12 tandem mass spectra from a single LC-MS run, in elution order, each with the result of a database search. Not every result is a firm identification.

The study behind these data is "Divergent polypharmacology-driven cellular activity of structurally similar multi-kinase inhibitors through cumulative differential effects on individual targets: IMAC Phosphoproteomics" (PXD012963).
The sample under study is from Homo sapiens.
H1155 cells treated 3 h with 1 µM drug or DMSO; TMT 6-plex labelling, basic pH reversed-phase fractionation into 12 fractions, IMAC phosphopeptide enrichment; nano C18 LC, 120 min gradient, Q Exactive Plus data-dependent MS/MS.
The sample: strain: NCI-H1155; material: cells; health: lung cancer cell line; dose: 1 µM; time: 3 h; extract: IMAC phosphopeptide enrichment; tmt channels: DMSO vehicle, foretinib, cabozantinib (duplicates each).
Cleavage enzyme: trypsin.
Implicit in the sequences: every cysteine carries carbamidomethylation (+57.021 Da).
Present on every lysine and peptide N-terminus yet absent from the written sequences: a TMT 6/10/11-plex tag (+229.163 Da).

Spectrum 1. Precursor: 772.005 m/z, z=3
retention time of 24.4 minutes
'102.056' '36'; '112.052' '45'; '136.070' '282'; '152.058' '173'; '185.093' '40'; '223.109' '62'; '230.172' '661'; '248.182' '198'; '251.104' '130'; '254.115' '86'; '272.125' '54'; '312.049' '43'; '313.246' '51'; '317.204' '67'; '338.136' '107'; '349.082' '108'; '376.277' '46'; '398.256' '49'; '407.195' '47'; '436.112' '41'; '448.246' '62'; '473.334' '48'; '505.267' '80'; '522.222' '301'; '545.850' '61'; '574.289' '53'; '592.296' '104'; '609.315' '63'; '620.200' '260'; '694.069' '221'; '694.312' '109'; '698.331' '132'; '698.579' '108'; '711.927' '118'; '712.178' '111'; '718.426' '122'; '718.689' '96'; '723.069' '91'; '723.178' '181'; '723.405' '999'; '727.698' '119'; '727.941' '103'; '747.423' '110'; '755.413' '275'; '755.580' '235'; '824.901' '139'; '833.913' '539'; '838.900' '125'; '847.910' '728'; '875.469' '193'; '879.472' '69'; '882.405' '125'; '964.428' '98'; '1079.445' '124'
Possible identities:
1) SMGSQEDDSGNKPSSYS[Phospho], probability 0.75
2) SMGSQEDDSGNKPSS[Phospho]YS, probability 0.20
The site of the modification is ambiguous.
Measured neutral mass: 2312.993 Da
Fragment ions (best match):
847.910 → b12^2+
230.172 → cleaved tag
522.222 → y5-H3PO4
620.200 → y5
251.104 → y2-H3PO4
838.900 → b12-H2O^2+
349.082 → y2
338.136 → y3-H3PO4
592.296 → b4
964.428 → b7
254.115 → int PSS-H2O
505.267 → b3
317.204 → b1
448.246 → b2
272.125 → int PSS
574.289 → b4-H2O
436.112 → y3
102.056 → imm. E

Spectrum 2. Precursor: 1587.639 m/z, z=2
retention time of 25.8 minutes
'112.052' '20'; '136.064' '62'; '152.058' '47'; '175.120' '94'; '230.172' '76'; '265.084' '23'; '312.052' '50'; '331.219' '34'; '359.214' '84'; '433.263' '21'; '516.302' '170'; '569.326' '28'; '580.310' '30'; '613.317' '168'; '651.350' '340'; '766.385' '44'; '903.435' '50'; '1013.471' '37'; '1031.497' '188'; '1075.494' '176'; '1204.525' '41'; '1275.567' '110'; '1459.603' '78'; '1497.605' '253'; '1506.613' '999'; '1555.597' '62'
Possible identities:
1) EGM[Oxidation]NPSYDEYADS[Phospho]DEDQHDAYLER, probability 0.75
2) EGM[Oxidation]NPS[Phospho]YDEYADSDEDQHDAYLER, probability 0.10
The site of the modification is ambiguous.
Measured neutral mass: 3173.263 Da
Fragment ions (best match):
651.350 → y5
1031.497 → y8
1075.494 → b8-CH4SO
613.317 → b4-CH4SO
1275.567 → y10
175.120 → y1
359.214 → b1
1459.603 → y12-H3PO4
230.172 → cleaved tag
903.435 → y7
766.385 → y6
331.219 → a1
580.310 → y4

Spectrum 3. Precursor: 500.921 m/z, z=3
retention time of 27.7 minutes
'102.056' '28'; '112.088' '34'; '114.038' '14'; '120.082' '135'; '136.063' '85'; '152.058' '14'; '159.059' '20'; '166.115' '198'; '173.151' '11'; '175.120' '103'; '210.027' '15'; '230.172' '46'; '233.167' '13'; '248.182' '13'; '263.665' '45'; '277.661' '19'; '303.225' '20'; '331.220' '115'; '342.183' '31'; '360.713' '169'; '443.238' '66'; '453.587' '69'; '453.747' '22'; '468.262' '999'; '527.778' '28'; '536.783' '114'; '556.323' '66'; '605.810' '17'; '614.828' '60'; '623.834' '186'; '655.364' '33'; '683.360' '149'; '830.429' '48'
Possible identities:
1) TPS[Phospho]GEFLERR, probability 0.55
2) T[Phospho]PSGEFLERR, probability 0.45
The site of the modification is ambiguous.
Measured neutral mass: 1499.741 Da
Fragment ions (best match):
468.262 → p-H3PO4^3+
166.115 → y2^2+
360.713 → y5^2+
683.360 → b5-H3PO4
120.082 → imm. F
331.220 → b1
536.783 → y9-H3PO4^2+
175.120 → y1
556.323 → y4-NH3
443.238 → y3-NH3
614.828 → b9-H3PO4^2+
830.429 → b6-H3PO4
230.172 → cleaved tag
112.088 → imm. R-NH3
102.056 → imm. E
453.747 → y7^2+
303.225 → a1

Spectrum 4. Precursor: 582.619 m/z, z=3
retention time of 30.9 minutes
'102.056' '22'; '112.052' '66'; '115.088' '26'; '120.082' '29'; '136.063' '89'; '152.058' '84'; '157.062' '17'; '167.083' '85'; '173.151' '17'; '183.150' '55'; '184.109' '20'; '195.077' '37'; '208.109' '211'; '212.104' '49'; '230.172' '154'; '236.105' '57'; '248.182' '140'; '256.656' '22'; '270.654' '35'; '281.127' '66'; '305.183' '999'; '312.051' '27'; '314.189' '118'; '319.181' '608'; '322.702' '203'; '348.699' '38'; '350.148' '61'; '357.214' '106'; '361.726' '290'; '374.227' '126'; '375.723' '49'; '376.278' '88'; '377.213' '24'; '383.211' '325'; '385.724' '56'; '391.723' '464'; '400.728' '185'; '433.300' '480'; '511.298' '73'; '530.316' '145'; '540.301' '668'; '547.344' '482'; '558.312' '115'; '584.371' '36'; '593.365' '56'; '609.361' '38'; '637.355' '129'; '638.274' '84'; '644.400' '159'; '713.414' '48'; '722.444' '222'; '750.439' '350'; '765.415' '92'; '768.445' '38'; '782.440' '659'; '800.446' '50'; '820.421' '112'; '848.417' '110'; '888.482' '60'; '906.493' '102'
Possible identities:
1) SGPS[Phospho]PLSS[Phospho]PNGK, probability 0.98
PTMs: phosphorylation on S4 and phosphorylation on S8
Bond coverage: 7 of 11
Measured neutral mass: 1744.835 Da
Fragment ions:
540.301 → b4-H3PO4
547.344 → y3
433.300 → y2
750.439 → b6-H3PO4
322.702 → y4^2+
400.728 → y6-H3PO4^2+
644.400 → y4
230.172 → cleaved tag
530.316 → y3-NH3
637.355 → b5-H3PO4
374.227 → b2
314.189 → y4-NH3^2+
820.421 → a6
848.417 → b6
357.214 → y5-H3PO4^2+
376.278 → y1
638.274 → b4
800.446 → y6-H3PO4
713.414 → y5-H3PO4

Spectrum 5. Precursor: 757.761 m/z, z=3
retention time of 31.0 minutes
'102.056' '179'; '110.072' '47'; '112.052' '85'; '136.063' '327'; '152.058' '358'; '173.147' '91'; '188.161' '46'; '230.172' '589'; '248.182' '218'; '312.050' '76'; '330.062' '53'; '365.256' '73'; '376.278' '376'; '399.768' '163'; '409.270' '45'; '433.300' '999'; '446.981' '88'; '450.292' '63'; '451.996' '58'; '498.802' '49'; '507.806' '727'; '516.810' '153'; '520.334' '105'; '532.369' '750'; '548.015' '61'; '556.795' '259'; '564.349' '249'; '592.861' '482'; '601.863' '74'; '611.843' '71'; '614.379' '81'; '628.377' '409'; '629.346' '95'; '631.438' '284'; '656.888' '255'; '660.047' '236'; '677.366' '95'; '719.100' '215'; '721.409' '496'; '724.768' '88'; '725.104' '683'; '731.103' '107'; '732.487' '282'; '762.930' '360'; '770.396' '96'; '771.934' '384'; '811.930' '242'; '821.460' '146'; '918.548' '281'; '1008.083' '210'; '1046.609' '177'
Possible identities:
1) KAAS[Phospho]TDLGAGETVVGK, probability 0.95
PTMs: phosphorylation on S4
Bond coverage: 9 of 15
Measured neutral mass: 2270.261 Da
Fragment ions:
433.300 → y2
532.369 → y3
507.806 → b6-H3PO4^2+
725.104 → p-H3PO4^3+
230.172 → cleaved tag
721.409 → b11-H3PO4^2+
592.861 → b8-H3PO4^2+
628.377 → b9-H3PO4^2+
771.934 → b12-H3PO4^2+
376.278 → y1
631.438 → y4
732.487 → y5
918.548 → y7
556.795 → b6^2+
656.888 → b10-H3PO4^2+
564.349 → b7-H3PO4^2+
102.056 → imm. E
1046.609 → y9
399.768 → b4-H3PO4^2+
770.396 → b11^2+
677.366 → b9^2+
629.346 → y11-NH3^2+
365.256 → b3^2+
450.292 → b5-H3PO4^2+

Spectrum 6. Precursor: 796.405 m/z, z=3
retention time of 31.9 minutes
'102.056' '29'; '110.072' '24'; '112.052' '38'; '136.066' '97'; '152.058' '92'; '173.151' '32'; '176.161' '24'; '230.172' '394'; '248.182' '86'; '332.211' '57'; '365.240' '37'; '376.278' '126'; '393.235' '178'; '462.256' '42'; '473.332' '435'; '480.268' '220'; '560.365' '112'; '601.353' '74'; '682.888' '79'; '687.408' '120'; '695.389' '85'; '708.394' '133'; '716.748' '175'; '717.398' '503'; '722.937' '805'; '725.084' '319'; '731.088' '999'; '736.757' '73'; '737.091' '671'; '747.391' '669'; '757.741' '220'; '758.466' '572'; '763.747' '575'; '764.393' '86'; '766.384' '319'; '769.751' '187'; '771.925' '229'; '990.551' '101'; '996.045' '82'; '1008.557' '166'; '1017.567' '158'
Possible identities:
1) YSPTS[Phospho]PKYS[Phospho]PTSPK, probability 0.90
2) YSPT[Phospho]SPKYS[Phospho]PTSPK, probability 0.05
The site of the modification is ambiguous.
PTMs: phosphorylation on S5 and phosphorylation on S9
Bond coverage: 7 of 13
Measured neutral mass: 2386.193 Da
Fragment ions (best match):
722.937 → y9-H3PO4^2+
747.391 → b5-H3PO4
763.747 → p-H3PO4^3+
758.466 → y5
473.332 → y2
230.172 → cleaved tag
766.384 → b9-H3PO4^2+
771.925 → y9^2+
480.268 → b2
393.235 → b1
376.278 → y1
560.365 → y3
990.551 → y7-H3PO4
682.888 → b8-H3PO4^2+
601.353 → b7-H3PO4^2+
462.256 → b2-H2O
365.240 → a1

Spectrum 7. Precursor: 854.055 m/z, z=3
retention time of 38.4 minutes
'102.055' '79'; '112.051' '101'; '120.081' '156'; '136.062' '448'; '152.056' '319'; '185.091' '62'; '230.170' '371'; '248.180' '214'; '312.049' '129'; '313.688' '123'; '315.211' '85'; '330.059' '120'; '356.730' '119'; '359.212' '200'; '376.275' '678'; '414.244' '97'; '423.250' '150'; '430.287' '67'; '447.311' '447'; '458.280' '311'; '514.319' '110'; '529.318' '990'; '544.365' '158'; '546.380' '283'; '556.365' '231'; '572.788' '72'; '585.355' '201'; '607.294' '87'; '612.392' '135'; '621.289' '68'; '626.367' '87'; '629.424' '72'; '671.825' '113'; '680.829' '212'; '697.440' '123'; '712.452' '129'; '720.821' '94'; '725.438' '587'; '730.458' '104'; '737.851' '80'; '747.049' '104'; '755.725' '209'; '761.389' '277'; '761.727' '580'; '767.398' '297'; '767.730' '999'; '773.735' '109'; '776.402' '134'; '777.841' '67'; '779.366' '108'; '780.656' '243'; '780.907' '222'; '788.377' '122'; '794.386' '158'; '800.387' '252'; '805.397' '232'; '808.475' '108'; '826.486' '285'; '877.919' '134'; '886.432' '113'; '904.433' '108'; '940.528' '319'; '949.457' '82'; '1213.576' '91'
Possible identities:
1) EVAPVTNFS[Phospho]DS[Phospho]DDTM[Oxidation]VAK, probability 0.55
2) EVAPVTNFSDS[Phospho]DDT[Phospho]M[Oxidation]VAK, probability 0.25
3) EVAPVTNFS[Phospho]DSDDT[Phospho]M[Oxidation]VAK, probability 0.15
The site of the modification is ambiguous.
Measured neutral mass: 2559.143 Da
Fragment ions (best match):
529.318 → b3
376.275 → y1
725.438 → b5
447.311 → y2
230.170 → cleaved tag
940.528 → b7
458.280 → b2
826.486 → b6
546.380 → y3
359.212 → b1
120.081 → imm. F
697.440 → a5
808.475 → b6-H2O
626.367 → b4
102.055 → imm. E
430.287 → a2

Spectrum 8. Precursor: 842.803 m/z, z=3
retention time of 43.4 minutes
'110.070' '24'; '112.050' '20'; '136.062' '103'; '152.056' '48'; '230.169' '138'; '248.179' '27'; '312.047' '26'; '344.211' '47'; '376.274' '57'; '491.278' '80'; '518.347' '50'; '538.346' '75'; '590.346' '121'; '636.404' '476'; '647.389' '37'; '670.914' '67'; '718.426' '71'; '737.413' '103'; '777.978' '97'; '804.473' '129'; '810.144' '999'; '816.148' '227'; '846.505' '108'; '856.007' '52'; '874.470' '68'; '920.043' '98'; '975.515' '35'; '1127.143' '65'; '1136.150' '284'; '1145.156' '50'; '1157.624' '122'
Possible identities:
1) NFVFHTLS[Phospho]PVKAEAAK, probability 0.99
PTMs: phosphorylation on S8
Bond coverage: 12 of 15
Measured neutral mass: 2525.387 Da
Fragment ions:
810.144 → p-H3PO4^3+
636.404 → y8^2+
230.169 → cleaved tag
1157.624 → b8-H3PO4
590.346 → b3
846.505 → y12-H3PO4^2+
737.413 → b4
920.043 → y13-H3PO4^2+
777.978 → y11-H3PO4^2+
491.278 → b2
538.346 → y6^2+
718.426 → y5
874.470 → b5
670.914 → y9-H3PO4^2+
376.274 → y1
856.007 → b11-H3PO4^2+
518.347 → y3
344.211 → b1
647.389 → y4
975.515 → b6
110.070 → imm. H

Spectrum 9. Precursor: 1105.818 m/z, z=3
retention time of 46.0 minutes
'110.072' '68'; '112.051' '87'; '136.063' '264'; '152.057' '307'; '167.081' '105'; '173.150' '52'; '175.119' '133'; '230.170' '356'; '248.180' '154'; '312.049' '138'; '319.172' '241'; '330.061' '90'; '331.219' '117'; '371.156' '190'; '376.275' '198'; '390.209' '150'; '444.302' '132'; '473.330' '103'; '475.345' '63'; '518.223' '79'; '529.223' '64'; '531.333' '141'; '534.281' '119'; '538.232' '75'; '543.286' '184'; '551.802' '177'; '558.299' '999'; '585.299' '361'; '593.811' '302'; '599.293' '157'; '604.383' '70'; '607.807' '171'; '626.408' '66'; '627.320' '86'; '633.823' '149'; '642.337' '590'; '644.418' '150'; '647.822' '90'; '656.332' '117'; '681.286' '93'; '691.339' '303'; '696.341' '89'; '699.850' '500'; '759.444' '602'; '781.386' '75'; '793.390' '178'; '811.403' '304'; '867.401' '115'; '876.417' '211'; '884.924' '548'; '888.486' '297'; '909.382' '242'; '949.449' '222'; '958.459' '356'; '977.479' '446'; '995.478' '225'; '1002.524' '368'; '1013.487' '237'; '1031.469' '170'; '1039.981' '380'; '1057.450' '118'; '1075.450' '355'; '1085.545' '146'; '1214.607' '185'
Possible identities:
1) TISIDENM[Oxidation]EPSPTGDFYPS[Phospho]PSS[Phospho]PAAGSR, probability 0.95
PTMs: oxidation on M8, phosphorylation on S19 and phosphorylation on S22
Bond coverage: 12 of 27
Measured neutral mass: 3314.432 Da
Fragment ions:
558.299 → y6
759.444 → b5
1002.524 → b7
230.170 → cleaved tag
1075.450 → y11-H3PO4
811.403 → y9-H3PO4
888.486 → b6
909.382 → y9
319.172 → y3
371.156 → int PTGD
1214.607 → b9-CH4SO
390.209 → y4
644.418 → b4
531.333 → b3
175.119 → y1
444.302 → b2
331.219 → b1
681.286 → int PTGDFY
627.320 → y7-H3PO4
518.223 → int PTGDF
538.232 → y11-H3PO4^2+
626.408 → b4-H2O

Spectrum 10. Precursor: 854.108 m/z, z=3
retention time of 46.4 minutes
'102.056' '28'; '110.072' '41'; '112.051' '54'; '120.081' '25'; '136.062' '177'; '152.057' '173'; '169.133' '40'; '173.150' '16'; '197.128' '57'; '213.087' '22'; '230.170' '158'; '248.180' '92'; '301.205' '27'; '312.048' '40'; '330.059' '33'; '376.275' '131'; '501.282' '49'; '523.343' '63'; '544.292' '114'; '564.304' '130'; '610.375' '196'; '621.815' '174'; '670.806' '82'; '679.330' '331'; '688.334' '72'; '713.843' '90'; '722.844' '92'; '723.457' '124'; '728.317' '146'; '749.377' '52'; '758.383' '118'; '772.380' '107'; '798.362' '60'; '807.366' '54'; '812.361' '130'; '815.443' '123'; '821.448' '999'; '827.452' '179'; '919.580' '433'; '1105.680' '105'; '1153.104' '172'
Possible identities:
1) AQDTISRGS[Phospho]DDSVPVISFK, probability 0.85
2) AQDTIS[Phospho]RGSDDSVPVISFK, probability 0.10
The site of the modification is ambiguous.
PTMs: phosphorylation on S9
Bond coverage: 10 of 18
Measured neutral mass: 2559.302 Da
Fragment ions (best match):
821.448 → p-H3PO4^3+
919.580 → y6
679.330 → b11-H3PO4^2+
610.375 → y3
827.452 → b6-H2O
621.815 → b10-H3PO4^2+
230.170 → cleaved tag
728.317 → b11^2+
376.275 → y1
564.304 → b9-H3PO4^2+
812.361 → b13-H2O^2+
723.457 → y4
544.292 → b3
772.380 → b13-H3PO4^2+
1105.680 → y8
722.844 → b12-H3PO4^2+
670.806 → b10^2+
523.343 → y2
197.128 → int VP
501.282 → b7^2+
169.133 → int VP-CO
301.205 → b1
120.081 → imm. F

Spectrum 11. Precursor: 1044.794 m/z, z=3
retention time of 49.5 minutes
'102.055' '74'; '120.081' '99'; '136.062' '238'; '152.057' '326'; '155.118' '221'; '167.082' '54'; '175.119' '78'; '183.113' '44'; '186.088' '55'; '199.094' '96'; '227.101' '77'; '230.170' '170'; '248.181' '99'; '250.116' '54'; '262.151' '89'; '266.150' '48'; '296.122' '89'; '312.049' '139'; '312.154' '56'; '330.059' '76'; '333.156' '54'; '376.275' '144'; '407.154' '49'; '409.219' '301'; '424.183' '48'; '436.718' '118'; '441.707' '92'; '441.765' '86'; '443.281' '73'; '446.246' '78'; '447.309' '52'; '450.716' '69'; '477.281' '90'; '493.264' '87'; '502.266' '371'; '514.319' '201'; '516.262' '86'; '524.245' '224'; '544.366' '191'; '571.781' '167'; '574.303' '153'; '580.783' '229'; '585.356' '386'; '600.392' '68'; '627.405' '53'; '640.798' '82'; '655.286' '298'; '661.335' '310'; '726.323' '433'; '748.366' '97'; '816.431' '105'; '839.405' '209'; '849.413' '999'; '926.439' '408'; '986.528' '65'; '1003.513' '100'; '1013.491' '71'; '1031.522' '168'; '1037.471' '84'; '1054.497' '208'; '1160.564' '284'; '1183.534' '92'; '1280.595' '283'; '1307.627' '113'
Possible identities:
1) SEQSSM[Oxidation]SIEFGQES[Phospho]PEQSLAMDFSR, probability 0.50
2) SEQSSM[Oxidation]S[Phospho]IEFGQESPEQSLAMDFSR, probability 0.45
The site of the modification is ambiguous.
Measured neutral mass: 3131.360 Da
Fragment ions (best match):
726.323 → y6
926.439 → y8
661.335 → b4
409.219 → y3
655.286 → y5
1160.564 → b9-CH4SO
1280.595 → y11
524.245 → y4
839.405 → y7
1054.497 → y9
230.170 → cleaved tag
1031.522 → b8-CH4SO
574.303 → b3
1307.627 → b10-CH4SO
120.081 → imm. F
748.366 → b5
1183.534 → y10
262.151 → y2
1037.471 → y9-NH3
640.798 → y11^2+
175.119 → y1
446.246 → b2
102.055 → imm. E
333.156 → int FGQ

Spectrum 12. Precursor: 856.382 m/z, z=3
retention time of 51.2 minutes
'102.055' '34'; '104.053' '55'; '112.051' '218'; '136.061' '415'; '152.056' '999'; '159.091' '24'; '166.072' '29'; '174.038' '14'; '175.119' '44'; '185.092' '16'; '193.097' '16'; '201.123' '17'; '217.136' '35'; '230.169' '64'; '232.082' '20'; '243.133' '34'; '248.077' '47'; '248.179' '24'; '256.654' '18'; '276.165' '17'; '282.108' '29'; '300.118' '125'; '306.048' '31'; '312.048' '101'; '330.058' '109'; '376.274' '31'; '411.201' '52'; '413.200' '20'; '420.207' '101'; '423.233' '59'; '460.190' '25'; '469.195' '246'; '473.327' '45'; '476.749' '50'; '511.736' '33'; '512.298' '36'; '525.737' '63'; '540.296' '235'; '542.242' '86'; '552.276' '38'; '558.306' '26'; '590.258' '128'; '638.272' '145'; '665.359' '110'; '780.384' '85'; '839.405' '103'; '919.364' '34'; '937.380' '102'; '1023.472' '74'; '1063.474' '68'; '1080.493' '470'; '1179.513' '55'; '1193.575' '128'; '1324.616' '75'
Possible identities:
1) SM[Oxidation]SAPS[Phospho]DLEMIGNEDLEFTR, probability 0.40
2) SM[Oxidation]S[Phospho]APSDLEMIGNEDLEFTR, probability 0.40
3) S[Phospho]M[Oxidation]SAPSDLEMIGNEDLEFTR, probability 0.15
The site of the modification is ambiguous.
Measured neutral mass: 2566.124 Da
Fragment ions (best match):
1080.493 → y9
1193.575 → y10
665.359 → y5
937.380 → b7-CH4SO
780.384 → y6
1324.616 → y11
1023.472 → y8
1063.474 → y9-NH3
230.169 → cleaved tag
423.233 → y3
1179.513 → b9-CH4SO
104.053 → imm. M
175.119 → y1
552.276 → y4
102.055 → imm. E
558.306 → b4-CH4SO
276.165 → y2